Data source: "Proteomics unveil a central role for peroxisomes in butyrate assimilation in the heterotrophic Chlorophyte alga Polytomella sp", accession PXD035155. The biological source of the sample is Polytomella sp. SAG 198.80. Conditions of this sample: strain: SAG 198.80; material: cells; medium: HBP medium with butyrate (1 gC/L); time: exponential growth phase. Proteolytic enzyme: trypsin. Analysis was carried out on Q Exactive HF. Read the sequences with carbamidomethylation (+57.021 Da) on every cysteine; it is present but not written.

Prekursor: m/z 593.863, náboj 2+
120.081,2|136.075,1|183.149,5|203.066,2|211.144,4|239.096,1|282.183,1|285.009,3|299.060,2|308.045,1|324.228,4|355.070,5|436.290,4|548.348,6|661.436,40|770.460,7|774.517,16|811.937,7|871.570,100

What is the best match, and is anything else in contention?
SDIPILILFR (confidence 99%)

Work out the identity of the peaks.
548.348 (y4), 661.436 (y5), 774.517 (y6), 871.570 (y7), 436.290 (y7++), 203.066 (b2), 183.149 (IP-CO internal), 211.144 (IP internal), 324.228 (IPI internal), 120.081 (immonium F)

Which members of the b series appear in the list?
b2.

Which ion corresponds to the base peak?
m/z 871.570 is labelled y7, which refers to the last 7 residues (PILILFR), charge 1+.